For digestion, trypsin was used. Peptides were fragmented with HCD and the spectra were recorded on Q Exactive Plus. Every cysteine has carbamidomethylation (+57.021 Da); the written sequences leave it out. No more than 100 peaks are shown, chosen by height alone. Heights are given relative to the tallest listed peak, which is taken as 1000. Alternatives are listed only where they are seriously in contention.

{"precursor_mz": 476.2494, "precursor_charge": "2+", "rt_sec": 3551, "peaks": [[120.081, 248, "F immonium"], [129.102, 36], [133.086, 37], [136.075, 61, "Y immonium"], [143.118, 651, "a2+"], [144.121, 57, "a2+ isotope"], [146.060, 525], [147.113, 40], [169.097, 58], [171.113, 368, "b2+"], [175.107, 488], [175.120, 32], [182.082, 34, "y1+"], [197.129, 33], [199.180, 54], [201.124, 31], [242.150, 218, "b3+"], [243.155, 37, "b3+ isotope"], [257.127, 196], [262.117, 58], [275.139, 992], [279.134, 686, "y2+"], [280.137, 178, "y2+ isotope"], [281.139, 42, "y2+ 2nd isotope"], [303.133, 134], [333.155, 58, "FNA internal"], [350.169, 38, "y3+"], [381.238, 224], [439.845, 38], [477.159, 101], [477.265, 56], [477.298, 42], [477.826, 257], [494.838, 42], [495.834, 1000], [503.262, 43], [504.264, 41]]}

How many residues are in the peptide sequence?
Length: 9 residues.

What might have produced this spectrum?
1. GIAVFNAPY (confidence 0.98)

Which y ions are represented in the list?
y1, y2 and y3.

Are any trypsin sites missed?
No, none.

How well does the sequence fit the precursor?
Taking 476.2504 as the calculated m/z, the error equals -2.0 ppm.